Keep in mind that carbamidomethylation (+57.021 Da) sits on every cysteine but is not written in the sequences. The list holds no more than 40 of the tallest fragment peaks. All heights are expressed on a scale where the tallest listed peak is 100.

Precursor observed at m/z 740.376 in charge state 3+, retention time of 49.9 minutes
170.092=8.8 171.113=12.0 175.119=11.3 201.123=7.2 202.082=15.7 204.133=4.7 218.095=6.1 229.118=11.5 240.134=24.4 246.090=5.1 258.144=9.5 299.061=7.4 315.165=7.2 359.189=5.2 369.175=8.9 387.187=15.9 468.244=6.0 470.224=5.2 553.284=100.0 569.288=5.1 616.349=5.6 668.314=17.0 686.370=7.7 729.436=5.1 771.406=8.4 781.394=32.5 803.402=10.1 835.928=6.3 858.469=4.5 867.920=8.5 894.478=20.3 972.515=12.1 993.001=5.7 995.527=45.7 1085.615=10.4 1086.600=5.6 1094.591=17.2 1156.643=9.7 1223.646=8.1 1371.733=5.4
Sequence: AVSNLESM(+15.99)SQALNELRQQGK
Probability: 99%
Modifications: oxidation on M8 | Chemical formula: C90H155N29O34S | Calculated mass: 2218.1012 Da | Explained intensity: 30% | Bond coverage: 12 of 19 | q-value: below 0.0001 | Protein: Vinculin (DPMN_012852, A0A9D4N7T8)
Ions assigned: b2+ (171.113); y2+ (204.133); b3-H2O+ (240.134); b3+ (258.144); y3-NH3+ (315.165); b5-NH3+ (468.244); y5+ (616.349); y12++ (686.370); y6+ (729.436); y14-CH4SO++ (771.406); y14++ (803.402); y15-CH4SO++ (835.928); y7+ (858.469); y15++ (867.920); y8+ (972.515); y9+ (1085.615); y10+ (1156.643); y12+ (1371.733)

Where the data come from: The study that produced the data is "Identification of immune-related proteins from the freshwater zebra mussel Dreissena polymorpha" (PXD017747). The sample was sourced from Dreissena polymorpha. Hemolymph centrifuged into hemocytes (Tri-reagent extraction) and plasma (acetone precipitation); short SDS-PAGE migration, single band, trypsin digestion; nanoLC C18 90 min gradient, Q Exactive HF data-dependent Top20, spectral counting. Enzymatic digestion was performed using trypsin. MS/MS acquired on Q Exactive HF.